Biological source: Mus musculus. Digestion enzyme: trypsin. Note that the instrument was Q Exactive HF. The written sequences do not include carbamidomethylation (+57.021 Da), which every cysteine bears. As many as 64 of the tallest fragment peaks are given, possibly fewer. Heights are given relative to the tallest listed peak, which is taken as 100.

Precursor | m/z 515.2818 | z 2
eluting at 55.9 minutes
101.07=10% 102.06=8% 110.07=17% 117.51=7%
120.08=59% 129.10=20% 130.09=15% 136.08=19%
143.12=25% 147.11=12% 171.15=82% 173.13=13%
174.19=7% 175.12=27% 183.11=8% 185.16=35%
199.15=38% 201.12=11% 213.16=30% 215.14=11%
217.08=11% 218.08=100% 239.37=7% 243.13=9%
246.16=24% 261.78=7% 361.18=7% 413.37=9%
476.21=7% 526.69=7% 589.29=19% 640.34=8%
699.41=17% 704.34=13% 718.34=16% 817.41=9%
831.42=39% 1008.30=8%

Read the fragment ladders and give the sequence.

In neutral form, the 2+ precursor at m/z 515.2818 has a mass of 1028.549 Da.

Start at 19.018 (water plus a proton) and follow the y series from the C-terminus:
y1 175.12: +156.10 = R
y2 246.16: +71.04 = A
y3 361.18: +115.02 = a mass that would fit D
y4 476.21: +115.03 = D
y5 589.29: +113.08 = L/I
y6 718.34: +129.05 = E
y7 831.42: +113.08 = L/I
MH+ exceeds the last y ion by 198.14, corresponding to a mass that would fit V + V

These singly charged ions give only part of the sequence: [198.14]LELD[115.02]AR. Each L may be isoleucine.

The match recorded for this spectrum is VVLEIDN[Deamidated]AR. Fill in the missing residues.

Gap 198.14 -> VV (198.137)
Gap 115.02 -> N[Deamidated] (115.027)
Calculated mass 1028.550 Da; observed 1028.549 Da.

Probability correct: 99%
Fragment ions: 102.06 (immonium E), 171.15 (a2), 175.12 (y1), 199.15 (b2), 246.16 (y2), 361.18 (y3), 476.21 (y4), 589.29 (y5), 718.34 (y6), 831.42 (y7)